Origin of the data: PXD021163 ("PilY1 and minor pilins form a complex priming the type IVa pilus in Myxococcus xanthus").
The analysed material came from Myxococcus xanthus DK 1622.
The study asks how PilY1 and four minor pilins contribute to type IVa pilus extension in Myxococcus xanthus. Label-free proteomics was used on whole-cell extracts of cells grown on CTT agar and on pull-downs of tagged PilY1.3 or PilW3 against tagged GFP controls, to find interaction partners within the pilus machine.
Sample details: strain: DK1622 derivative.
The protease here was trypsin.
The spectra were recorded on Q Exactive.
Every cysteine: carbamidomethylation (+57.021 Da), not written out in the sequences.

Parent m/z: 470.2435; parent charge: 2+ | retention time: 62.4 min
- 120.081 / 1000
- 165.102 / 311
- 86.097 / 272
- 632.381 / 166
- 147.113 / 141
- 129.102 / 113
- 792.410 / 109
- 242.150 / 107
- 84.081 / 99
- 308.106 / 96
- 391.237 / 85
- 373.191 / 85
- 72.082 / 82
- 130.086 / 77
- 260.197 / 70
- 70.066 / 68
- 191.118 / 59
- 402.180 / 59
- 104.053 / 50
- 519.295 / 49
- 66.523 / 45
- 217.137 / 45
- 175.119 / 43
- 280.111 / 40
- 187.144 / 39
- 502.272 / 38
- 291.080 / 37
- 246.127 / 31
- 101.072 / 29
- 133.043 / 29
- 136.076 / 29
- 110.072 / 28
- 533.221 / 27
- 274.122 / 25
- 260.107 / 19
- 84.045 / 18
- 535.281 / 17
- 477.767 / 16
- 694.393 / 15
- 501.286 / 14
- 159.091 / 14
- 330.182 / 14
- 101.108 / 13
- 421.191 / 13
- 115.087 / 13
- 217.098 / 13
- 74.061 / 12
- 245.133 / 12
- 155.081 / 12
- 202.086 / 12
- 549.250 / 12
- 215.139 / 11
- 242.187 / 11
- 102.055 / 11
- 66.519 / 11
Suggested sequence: FCLQMLK
Est. probability: 0.99
Modified residues: only the fixed ones
Explained intensity: 76%
Bond coverage: 6 of 6
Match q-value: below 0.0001
Protein: Chaperone protein DnaK (MXAN_2747, Q1D8Q9)
Precursor neutral mass: 938.472 Da
Order not fixed by the main ion series: none
Peaks accounted for:
immonium F	120.081
immonium L/I	86.097
y5	632.381
y1	147.113
y1-18	129.102
y6	792.410
int. LQ	242.150
immonium K-17	84.081
b2	308.106
y3	391.237
int. LQM	373.191
y1-17	130.086
y2	260.197
int. CLQ	402.180
immonium M	104.053
y4	519.295
int. ML-28	217.137
a2	280.111
y4-17	502.272
int. CL-28	246.127
immonium Q	101.072
immonium C(cam)	133.043
int. CLQM	533.221
int. CL	274.122
int. QM	260.107
immonium Q-17	84.045
y4-18	501.286
immonium K	101.108
b3	421.191
int. ML	245.133
b4	549.250
y2-18	242.187